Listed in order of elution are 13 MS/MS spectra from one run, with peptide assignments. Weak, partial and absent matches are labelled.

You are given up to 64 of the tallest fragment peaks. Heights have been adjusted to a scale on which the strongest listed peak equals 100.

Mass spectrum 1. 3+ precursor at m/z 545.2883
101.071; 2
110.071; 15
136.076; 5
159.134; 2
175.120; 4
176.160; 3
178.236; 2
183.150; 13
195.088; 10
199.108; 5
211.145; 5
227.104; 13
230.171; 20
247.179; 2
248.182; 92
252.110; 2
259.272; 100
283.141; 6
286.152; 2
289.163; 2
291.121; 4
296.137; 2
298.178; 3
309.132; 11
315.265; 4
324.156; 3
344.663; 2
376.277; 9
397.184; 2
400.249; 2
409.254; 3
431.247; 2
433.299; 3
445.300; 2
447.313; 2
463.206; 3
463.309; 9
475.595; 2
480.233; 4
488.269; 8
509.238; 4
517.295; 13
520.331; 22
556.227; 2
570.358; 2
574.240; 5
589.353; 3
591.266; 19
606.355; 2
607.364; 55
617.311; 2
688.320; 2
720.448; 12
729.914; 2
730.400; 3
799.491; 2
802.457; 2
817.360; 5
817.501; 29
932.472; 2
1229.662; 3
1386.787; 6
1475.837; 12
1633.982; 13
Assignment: GHNPGQPEPLSGSK[TMT6plex]
Probability correct: 99%
Fragment matches: y4 at 607.364, y6 at 817.501, y3 at 520.331, intact tag at 230.171, b6 at 591.266, H immonium at 110.071, y5 at 720.448, b3 at 309.132, b2 at 195.088, y1 at 376.277, y2 at 463.309, internal PGQ at 283.141, b8 at 817.360, b6-NH3 at 574.240, b3-H2O at 291.121, internal PGQPE at 509.238, y4-H2O at 589.353, internal PEP at 324.156, y6^2+ at 409.254, internal PLS at 298.178, b5 at 463.206, b7 at 688.320, Q immonium at 101.071, internal NPGQ at 397.184, y6-H2O at 799.491, b7^2+ at 344.663, y6-H2O^2+ at 400.249, b6^2+ at 296.137, y2-H2O at 445.300

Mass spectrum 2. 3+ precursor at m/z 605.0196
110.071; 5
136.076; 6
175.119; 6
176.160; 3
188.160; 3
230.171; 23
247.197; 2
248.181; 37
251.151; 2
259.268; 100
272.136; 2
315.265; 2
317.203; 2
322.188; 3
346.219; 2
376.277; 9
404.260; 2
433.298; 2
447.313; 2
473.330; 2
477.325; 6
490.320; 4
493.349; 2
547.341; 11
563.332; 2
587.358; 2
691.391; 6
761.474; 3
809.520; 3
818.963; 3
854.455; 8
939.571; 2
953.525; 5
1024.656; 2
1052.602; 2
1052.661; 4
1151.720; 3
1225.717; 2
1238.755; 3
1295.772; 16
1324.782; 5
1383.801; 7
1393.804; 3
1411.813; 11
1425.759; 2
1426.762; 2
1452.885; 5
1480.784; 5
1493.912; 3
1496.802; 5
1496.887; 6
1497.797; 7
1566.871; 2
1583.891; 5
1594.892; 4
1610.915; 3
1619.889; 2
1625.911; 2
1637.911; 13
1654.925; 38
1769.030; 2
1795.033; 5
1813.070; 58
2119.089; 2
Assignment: IHALGAQYVVITGGGK[TMT6plex]
Probability correct: 90%
Fragment matches: precursor at 1813.070, intact tag at 230.171, y4 at 547.341, y1 at 376.277, b8 at 854.455, b7 at 691.391, Y immonium at 136.076, H immonium at 110.071, b9 at 953.525, y3 at 490.320, y6 at 761.474, b3 at 322.188, y2 at 433.298, b6 at 563.332, b2 at 251.151

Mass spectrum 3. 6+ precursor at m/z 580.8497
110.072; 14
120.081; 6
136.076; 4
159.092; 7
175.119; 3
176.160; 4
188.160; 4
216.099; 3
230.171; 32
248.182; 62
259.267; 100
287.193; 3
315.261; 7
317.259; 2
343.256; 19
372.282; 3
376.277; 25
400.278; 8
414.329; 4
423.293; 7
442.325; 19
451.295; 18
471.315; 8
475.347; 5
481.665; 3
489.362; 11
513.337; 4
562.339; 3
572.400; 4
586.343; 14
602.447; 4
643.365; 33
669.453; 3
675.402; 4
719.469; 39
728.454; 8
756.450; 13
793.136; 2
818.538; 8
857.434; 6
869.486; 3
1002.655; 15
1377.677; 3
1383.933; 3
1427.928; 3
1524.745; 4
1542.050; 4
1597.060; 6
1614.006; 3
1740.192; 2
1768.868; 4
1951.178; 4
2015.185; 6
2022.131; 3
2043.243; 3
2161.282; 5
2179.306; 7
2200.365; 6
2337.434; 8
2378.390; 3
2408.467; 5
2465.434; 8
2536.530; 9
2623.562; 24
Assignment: [TMT6plex]-GLADGLVSGAAHSTADTVRPALQIIK[TMT6plex]TK[TMT6plex] isolated at M+2
Probability correct: 90%
Fragment matches: b5 at 643.365, intact tag at 230.171, y1 at 376.277, y21 at 2623.562, H immonium at 110.072, b4 at 586.343, b6 at 756.450, y20 at 2536.530, a6 at 728.454, b3 at 471.315, b2 at 400.278, y17 at 2337.434, y16 at 2200.365, y18 at 2408.467, internal IK[TMT6plex]T at 572.400, a2 at 372.282, b1 at 287.193, internal SGA at 216.099

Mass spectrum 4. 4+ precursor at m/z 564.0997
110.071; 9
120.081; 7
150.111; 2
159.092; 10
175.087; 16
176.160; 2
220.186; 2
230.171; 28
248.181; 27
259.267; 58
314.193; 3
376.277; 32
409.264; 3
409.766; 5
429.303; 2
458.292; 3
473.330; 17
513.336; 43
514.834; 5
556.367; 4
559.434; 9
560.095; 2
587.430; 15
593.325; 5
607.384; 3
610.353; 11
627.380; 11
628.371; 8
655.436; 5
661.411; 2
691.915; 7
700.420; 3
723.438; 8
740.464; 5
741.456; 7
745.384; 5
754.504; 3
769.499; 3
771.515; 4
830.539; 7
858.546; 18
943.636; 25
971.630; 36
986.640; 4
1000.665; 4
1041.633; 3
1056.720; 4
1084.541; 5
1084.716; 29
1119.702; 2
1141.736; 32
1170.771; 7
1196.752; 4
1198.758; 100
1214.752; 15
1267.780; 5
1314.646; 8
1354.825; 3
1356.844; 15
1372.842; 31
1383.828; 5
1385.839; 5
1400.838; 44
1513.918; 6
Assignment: [TMT6plex]-K[TMT6plex]PSSILGGW[Oxidation]IINHK[TMT6plex]
Probability correct: 70%
Alternative assignments: none of these, 30%
Fragment matches: b8 at 1198.758, b9 at 1400.838, y2 at 513.336, b5 at 971.630, y1 at 376.277, b7 at 1141.736, a9 at 1372.842, b6 at 1084.716, intact tag at 230.171, a5 at 943.636, b4 at 858.546, b1 at 587.430, y3-NH3 at 610.353, y3 at 627.380, W immonium at 159.092, H immonium at 110.071, a1 at 559.434, y4-NH3 at 723.438, b9-H2O^2+ at 691.915, a8 at 1170.771, b10 at 1513.918, y4 at 740.464, b3 at 771.515, a6 at 1056.720, y3^2+ at 314.193

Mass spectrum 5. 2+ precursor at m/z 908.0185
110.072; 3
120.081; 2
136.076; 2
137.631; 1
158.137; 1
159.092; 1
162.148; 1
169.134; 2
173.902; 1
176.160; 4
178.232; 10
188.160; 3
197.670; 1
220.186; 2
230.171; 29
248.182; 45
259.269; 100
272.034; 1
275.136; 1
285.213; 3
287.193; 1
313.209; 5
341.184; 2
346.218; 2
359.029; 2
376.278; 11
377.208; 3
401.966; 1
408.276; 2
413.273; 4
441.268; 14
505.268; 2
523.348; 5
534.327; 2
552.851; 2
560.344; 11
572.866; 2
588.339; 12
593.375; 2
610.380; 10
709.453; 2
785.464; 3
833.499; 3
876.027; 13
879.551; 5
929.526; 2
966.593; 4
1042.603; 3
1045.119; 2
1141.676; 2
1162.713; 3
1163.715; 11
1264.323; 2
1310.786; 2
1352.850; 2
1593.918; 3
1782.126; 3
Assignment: [TMT6plex]-M[Oxidation]QFPVSGLVSFK[TMT6plex] isolated at M+1
Probability correct: 90%
Fragment matches: intact tag at 230.171, b2-CH4SO at 441.268, b3-CH4SO at 588.339, y1 at 376.278, y9 isotope at 1163.715, y3 at 610.380, y6 at 879.551, y2 at 523.348, y7 at 966.593, y9 at 1162.713, b1 at 377.208, y4 at 709.453, b2 at 505.268, F immonium at 120.081

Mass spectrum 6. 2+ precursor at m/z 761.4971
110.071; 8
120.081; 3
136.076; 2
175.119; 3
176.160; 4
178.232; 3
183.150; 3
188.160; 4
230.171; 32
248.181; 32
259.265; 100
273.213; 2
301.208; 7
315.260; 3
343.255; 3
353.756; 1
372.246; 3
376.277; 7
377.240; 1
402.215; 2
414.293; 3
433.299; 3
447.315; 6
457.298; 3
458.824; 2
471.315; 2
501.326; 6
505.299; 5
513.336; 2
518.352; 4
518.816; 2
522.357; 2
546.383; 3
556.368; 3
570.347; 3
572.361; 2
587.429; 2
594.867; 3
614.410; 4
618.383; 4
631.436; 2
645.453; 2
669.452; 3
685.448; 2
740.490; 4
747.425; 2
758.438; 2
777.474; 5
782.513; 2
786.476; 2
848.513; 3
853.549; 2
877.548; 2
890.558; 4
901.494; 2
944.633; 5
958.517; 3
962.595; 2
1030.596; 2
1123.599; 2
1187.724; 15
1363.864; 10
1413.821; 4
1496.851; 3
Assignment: [TMT6plex]-LNVLAHVLGK[TMT6plex]
Probability correct: 90%
Fragment matches: intact tag at 230.171, H immonium at 110.071, y1 at 376.277, b5 at 740.490, b2 at 457.298, b4 at 669.452, b1 at 343.255, y2 at 433.299, b3 at 556.368, y3 at 546.383, a1 at 315.260, b6 at 877.548, y5 at 782.513, y4 at 645.453, y6 at 853.549

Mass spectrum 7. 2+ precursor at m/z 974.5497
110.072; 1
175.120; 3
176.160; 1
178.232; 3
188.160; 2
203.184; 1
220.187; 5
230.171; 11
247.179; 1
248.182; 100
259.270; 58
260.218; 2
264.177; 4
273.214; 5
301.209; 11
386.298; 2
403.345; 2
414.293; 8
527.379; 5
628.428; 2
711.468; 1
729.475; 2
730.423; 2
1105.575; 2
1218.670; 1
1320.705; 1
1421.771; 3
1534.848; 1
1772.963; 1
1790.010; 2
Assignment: [TMT6plex]-AILTTLGGFN[Deamidated]SNQLLR
Probability correct: 50%
Alternative assignments: [TMT6plex]-AILTTLGGFNSNQLLR isolated at M+1, 20%; none of these, 30%
Either deamidation, or the instrument picked a heavier isotope.
Fragment matches (first sequence): intact tag at 230.171, b1 at 301.209, b2 at 414.293, b3 at 527.379, a1 at 273.214, y1 at 175.120, b5 at 729.475, a2 at 386.298, y6 at 730.423, b4 at 628.428, b5-H2O at 711.468, y12 at 1320.705

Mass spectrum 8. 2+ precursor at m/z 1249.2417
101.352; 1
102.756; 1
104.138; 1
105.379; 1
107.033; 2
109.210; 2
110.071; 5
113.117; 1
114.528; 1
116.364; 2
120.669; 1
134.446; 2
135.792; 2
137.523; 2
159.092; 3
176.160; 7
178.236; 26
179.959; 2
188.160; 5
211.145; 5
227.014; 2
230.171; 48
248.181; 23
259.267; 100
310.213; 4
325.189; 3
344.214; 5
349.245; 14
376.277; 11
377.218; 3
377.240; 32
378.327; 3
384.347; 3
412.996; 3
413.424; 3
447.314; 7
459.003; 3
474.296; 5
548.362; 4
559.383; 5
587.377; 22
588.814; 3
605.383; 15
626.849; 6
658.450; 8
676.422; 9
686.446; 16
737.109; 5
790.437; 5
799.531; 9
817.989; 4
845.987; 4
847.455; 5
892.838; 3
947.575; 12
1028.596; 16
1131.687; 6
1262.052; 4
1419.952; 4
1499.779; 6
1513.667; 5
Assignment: [TMT6plex]-FPLVLGGDHSIAIGTLAGTAK[TMT6plex] isolated at M+1
Probability correct: 99%
Fragment matches: intact tag at 230.171, b1 at 377.240, b3 at 587.377, b8 at 1028.596, b4 at 686.446, y4 at 605.383, a1 at 349.245, y8 at 947.575, y1 at 376.277, b5 at 799.531, y5 at 676.422, a4 at 658.450, y2 at 447.314, y10 at 1131.687, b10^2+ at 626.849, a3 at 559.383, H immonium at 110.071, b2 at 474.296, y3 at 548.362, internal PLV at 310.213

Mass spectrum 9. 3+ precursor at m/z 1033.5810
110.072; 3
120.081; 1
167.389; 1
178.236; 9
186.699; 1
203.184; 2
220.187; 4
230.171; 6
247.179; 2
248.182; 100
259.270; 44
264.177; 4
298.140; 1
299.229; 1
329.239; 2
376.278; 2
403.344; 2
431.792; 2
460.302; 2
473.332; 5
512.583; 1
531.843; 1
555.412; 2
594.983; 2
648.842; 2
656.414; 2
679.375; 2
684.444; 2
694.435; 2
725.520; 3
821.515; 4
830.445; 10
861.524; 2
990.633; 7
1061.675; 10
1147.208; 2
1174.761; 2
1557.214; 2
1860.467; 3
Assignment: [TMT6plex]-VLIVAHGAAIHALLTEISGGDPELQSTR isolated at M+1
Probability correct: 90%
Fragment matches: b9 at 1061.675, y7 at 830.445, b8 at 990.633, intact tag at 230.171, H immonium at 110.072, b5 at 725.520, b7^2+ at 460.302, b11^2+ at 656.414, b3 at 555.412, b10 at 1174.761, b6^2+ at 431.792, b1 at 329.239

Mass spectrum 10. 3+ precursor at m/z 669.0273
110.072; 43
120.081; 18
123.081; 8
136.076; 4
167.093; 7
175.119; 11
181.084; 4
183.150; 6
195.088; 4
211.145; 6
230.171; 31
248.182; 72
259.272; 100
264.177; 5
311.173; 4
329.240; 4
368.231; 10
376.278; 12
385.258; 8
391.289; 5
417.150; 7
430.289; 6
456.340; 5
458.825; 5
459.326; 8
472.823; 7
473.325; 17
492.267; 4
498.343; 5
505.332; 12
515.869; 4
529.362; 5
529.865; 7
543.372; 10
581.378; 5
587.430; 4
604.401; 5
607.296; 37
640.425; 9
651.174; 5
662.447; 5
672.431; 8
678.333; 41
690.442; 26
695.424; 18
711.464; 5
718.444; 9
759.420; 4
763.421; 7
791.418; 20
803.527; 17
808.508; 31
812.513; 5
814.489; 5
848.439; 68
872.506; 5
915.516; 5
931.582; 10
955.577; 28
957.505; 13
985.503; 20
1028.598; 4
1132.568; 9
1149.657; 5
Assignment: [TMT6plex]-FDDAIGHFLNM[Oxidation]LPIR isolated at M+1
Probability correct: 99%
Fragment matches: b6 at 848.439, H immonium at 110.072, b4 at 678.333, b3 at 607.296, intact tag at 230.171, y7-CH4SO at 808.508, y8-CH4SO at 955.577, b5 at 791.418, b7 at 985.503, F immonium at 120.081, y6-CH4SO at 695.424, a7 at 957.505, y1 at 175.119, y3-NH3 at 368.231, b8 at 1132.568, y3 at 385.258, a5 at 763.421, y7 at 872.506, y4 at 498.343, y10-CH4SO at 1149.657, y5-CH4SO at 581.378, b2 at 492.267, y6 at 759.420

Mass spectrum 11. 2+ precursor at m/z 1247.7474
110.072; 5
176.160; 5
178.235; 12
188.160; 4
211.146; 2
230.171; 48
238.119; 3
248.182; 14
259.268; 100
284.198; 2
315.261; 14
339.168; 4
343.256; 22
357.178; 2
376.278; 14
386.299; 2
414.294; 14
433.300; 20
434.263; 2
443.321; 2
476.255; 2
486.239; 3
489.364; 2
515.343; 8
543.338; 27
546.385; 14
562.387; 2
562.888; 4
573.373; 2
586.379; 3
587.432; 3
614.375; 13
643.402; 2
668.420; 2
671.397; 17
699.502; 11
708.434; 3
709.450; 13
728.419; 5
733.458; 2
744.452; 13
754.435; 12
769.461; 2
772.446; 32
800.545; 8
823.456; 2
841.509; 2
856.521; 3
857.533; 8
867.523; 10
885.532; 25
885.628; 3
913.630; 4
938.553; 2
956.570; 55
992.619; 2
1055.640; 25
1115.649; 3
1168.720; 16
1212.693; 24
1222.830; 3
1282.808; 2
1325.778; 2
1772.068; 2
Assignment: [TMT6plex]-LAEAGTIAVLLPGTTFYLGK[TMT6plex] isolated at M+1
Probability correct: 99%
Fragment matches: b8 at 956.570, intact tag at 230.171, b6 at 772.446, b3 at 543.338, b7 at 885.532, b9 at 1055.640, y9 at 1212.693, b1 at 343.256, y2 at 433.300, b5 at 671.397, b10 at 1168.720, y1 at 376.278, y3 at 546.385, a1 at 315.261, b2 at 414.294, b4 at 614.375, a6 at 744.452, y4 at 709.450, b6-H2O at 754.435, b7-H2O at 867.523, a3 at 515.343, a7 at 857.533, y5 at 856.521, a4 at 586.379, a2 at 386.299, internal PGTT at 357.178, b8-H2O at 938.553, internal IAV at 284.198, internal LP at 211.146, a5 at 643.402, y10 at 1325.778, y12^2+ at 769.461

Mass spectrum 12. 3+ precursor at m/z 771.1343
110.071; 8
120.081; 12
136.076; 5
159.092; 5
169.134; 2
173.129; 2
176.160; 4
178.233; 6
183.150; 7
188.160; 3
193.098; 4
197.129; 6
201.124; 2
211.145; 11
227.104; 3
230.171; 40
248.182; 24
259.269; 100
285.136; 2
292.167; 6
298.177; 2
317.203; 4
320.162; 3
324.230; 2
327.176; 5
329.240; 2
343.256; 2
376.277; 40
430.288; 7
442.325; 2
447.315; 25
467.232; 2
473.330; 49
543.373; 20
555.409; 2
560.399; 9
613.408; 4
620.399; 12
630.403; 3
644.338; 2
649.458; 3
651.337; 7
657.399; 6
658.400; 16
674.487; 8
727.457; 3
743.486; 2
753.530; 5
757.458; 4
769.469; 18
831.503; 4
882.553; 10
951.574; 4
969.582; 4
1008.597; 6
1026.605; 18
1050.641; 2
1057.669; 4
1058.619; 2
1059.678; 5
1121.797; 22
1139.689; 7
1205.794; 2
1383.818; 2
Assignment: [TMT6plex]-SLLPELSGLITSLHFPK[TMT6plex] isolated at M+1
Probability correct: 99%
Fragment matches: y2 at 473.330, y1 at 376.277, intact tag at 230.171, b3 at 543.373, b5 at 769.469, b8 at 1026.605, y3 at 620.399, F immonium at 120.081, b6 at 882.553, H immonium at 110.071, b2 at 430.288, b9 at 1139.689, b8-H2O at 1008.597, b7-H2O at 951.574, y4 at 757.458, b7 at 969.582, b1 at 317.203, y7 at 1058.619, internal LLP at 324.230

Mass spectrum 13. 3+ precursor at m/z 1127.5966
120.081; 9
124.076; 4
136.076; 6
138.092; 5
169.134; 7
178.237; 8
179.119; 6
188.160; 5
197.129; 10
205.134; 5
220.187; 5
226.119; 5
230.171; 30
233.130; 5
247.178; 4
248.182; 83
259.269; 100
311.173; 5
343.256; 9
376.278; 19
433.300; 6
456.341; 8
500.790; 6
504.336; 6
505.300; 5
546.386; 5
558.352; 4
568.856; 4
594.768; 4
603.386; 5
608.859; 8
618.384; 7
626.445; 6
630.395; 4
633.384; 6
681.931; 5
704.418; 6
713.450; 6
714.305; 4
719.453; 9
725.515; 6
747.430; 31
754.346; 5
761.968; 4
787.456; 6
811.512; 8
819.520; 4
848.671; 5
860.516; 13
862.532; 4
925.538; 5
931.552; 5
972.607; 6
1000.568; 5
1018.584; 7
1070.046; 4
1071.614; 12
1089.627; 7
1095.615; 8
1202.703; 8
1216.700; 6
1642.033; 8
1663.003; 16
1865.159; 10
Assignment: [TMT6plex]-QFLEIASALFGSPVYQNYGTIM[Oxidation]AEQK[TMT6plex] isolated at M+1
Probability correct: 85%
Alternative assignments: none of these, 15%
Fragment matches: b4 at 747.430, intact tag at 230.171, y1 at 376.278, b5 at 860.516, b8-H2O at 1071.614, F immonium at 120.081, b9 at 1202.703, b8 at 1089.627, b3 at 618.384, b7 at 1018.584, y5-CH4SO at 787.456, y4 at 704.418, Y immonium at 136.076, y2 at 504.336, y3 at 633.384, b7-H2O at 1000.568, b2 at 505.300, b6 at 931.552

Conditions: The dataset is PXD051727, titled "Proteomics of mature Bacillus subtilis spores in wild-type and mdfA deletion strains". The sample originates from Bacillus subtilis PY79. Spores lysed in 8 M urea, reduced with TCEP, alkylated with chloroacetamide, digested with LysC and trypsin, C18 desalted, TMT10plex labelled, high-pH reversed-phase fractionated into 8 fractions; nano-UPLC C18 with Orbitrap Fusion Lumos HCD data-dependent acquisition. Sample details: strain: PY79; material: mature spores; extract: high pH reversed-phase peptide fraction; fraction: 8. Proteins were subjected to digestion with trypsin.